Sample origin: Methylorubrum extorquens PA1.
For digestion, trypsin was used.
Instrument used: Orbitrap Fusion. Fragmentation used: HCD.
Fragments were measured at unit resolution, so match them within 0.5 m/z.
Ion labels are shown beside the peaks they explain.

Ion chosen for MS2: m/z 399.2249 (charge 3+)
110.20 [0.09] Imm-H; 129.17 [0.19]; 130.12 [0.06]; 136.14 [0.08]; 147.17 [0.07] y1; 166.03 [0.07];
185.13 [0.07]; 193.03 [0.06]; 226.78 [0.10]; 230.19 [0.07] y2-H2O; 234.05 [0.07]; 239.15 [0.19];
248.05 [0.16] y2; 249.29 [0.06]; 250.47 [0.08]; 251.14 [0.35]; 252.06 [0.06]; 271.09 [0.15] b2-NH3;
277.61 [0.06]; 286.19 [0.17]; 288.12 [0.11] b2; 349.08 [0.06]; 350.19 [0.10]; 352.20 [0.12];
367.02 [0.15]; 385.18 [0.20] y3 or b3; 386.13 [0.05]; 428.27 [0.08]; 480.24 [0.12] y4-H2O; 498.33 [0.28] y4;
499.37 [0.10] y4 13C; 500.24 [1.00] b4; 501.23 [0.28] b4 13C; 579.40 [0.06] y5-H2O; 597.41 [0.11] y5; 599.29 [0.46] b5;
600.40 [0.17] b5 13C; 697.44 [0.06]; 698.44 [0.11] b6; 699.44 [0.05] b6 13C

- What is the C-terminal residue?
  Lysine [K].

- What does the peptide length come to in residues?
  10 residues in total.

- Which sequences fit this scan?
  MRPDVVIHTK
Match probability: 99%

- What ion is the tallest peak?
  Ion: b4. m/z: 500.24. Corresponds to the first 4 residues (MRPD), charge 1+.

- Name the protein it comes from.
  FkbM family methyltransferase (BK022_23025, A0A1S1P0W4), residues 230 to 239.

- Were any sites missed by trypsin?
  The peptide contains none.

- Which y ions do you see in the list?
  y1, y2, y4 and y5.